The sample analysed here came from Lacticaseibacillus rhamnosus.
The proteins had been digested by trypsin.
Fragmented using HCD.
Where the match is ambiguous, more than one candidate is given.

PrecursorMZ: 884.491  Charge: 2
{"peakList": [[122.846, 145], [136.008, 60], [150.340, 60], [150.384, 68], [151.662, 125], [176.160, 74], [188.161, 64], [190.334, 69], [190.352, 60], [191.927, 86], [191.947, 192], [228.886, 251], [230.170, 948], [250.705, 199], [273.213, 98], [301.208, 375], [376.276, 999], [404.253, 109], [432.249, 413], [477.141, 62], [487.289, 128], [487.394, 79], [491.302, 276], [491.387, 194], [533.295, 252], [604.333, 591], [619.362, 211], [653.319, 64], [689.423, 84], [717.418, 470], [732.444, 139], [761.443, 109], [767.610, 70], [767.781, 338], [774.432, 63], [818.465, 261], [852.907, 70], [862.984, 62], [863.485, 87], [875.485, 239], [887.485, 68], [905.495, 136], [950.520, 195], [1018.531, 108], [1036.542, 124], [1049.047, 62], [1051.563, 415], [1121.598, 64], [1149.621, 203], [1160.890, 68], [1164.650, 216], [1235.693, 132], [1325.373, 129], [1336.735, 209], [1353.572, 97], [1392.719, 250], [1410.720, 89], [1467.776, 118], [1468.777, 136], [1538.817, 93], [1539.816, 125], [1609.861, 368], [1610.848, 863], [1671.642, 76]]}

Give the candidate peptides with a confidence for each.
(+229.16)-AMTAITSMLQDK(+229.16)
Est. probability: 99%

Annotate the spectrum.
y(1) = 376.276; y(2) = 491.302; y(3) = 619.362; y(4) = 732.444; y(5) = 863.485; y(6) = 950.520; y(7) = 1051.563; y(8) = 1164.650; y(9) = 1235.693; y(10) = 1336.735; y(11) = 1467.776; b(1) = 301.208; b(2) = 432.249; b(3) = 533.295; b(4) = 604.333; b(5) = 717.418; b(6) = 818.465; b(7) = 905.495; b(8) = 1036.542; b(9) = 1149.621; b(11) = 1392.719; b(7)-H2O = 887.485; b(8)-H2O = 1018.531; a(1) = 273.213; a(2) = 404.253; a(5) = 689.423; precursor-H2O(2+) = 875.485; cleaved tag = 230.170; y(11) isotope = 1468.777

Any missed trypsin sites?
None present.

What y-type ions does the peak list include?
y1, y2, y3, y4, y5, y6, y7, y8, y9, y10 and y11.